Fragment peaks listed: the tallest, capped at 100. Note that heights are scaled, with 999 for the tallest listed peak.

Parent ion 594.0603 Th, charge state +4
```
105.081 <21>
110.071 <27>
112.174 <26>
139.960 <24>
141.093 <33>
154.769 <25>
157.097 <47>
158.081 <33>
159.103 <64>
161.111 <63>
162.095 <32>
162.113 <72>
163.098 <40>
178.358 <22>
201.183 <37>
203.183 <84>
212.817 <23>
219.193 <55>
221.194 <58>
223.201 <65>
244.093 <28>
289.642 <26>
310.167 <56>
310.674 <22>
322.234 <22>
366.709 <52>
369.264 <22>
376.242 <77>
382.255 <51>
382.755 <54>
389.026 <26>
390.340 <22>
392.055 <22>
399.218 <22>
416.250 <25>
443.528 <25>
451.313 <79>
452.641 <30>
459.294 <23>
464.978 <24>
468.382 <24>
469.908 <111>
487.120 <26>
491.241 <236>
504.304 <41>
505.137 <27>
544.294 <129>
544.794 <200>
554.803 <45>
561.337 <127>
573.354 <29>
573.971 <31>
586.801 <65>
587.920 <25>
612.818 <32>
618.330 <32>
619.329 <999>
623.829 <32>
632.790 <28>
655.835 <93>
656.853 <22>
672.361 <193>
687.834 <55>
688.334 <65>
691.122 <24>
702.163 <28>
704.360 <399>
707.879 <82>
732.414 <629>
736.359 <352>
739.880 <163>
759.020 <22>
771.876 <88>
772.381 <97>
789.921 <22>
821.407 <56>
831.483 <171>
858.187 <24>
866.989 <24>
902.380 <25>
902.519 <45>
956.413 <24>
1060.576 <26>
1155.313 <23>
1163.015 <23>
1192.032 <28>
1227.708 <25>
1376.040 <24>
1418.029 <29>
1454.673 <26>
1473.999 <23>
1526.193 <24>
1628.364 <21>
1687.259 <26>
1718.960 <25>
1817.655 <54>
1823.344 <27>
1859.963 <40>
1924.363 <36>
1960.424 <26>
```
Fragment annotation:
* 244.093 = internal GAD
* 376.242 = b1
* 382.255 = y4^2
* 399.218 = internal ADIV
* 451.313 = y1
* 491.241 = y10^3
* 504.304 = b3
* 554.803 = y7-CH4SO^2
* 586.801 = y7^2
* 619.329 = b4
* 655.835 = y9-CH4SO^2
* 687.834 = y9^2
* 688.334 = y9^2+i
* 704.360 = y10-CH4SO^2
* 732.414 = b5
* 736.359 = y10^2
* 739.880 = y11-CH4SO^2
* 771.876 = y11^2
* 772.381 = y11^2+i
* 821.407 = y12^2
* 831.483 = b6
* 902.519 = b7
* 1454.673 = y10-NH3
Candidate: (itraq8)-AGADIVAPSDM(ox)M(ox)DGRVK(itraq8), confident
Modifications: an iTRAQ 8-plex tag on the N-terminus, oxidation on M11, oxidation on M12 and an iTRAQ 8-plex tag on K17; Elemental formula: C85[13C]14H169N27[15N]2O33S2; Share of listed intensity explained: 55%; Backbone bonds with an ion: 10 of 16; Precursor neutral mass: 2372.212 Da; Residues the ladder does not order: G2-A3, S9-D10, M11-D13, G14-V16

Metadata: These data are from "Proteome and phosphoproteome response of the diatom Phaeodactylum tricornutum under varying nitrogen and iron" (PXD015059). Origin (species): Phaeodactylum tricornutum. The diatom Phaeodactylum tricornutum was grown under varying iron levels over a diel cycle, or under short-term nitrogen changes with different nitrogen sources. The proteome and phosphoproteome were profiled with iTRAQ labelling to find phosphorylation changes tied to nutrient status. Recorded for this sample: material: cells; fraction: fraction 1. Acquisition was done on LTQ Orbitrap Velos.